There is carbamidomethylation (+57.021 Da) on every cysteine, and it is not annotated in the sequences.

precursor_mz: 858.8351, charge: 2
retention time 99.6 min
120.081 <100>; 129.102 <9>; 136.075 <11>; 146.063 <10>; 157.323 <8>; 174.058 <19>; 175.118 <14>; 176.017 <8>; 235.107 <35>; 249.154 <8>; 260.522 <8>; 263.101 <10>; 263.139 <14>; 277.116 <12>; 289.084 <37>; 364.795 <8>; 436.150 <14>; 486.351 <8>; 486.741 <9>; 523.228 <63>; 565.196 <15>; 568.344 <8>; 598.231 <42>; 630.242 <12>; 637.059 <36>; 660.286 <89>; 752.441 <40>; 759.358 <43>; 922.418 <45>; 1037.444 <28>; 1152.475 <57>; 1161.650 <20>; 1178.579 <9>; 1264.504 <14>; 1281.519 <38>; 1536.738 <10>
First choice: [+42.0106]-MDFEDDYVHSTCR
Confidence: 99%
Other possibilities: none in contention
Modifications: acetylation on the N-terminus | Calculated monoisotopic mass: 1715.6556 Da | Mass error: +0.0 ppm | Intensity explained: 72% | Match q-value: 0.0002 | Precursor neutral mass: 1715.656 Da
Fragment matches: 120.081 = imm F, 136.075 = imm Y, 146.063 = a1, 174.058 = b1, 175.118 = y1, 235.107 = internal-DF-CO, 263.101 = internal-DF, 263.139 = internal-YV, 277.116 = internal-FE, 289.084 = b2, 436.150 = b3, 523.228 = y4, 565.196 = b4, 660.286 = y5, 759.358 = y6, 922.418 = y7, 1037.444 = y8, 1152.475 = y9, 1281.519 = y10

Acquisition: Origin (species): Mus musculus. Recorded for this sample: strain: Pkd1 flox/flox; Pax8rtTA; TetOCre; material: primary kidney cell culture; extract: anti-Anks3 immunoprecipitate, 75 kDa gel band. For digestion, trypsin was used. Spectra were acquired on Q Exactive Plus.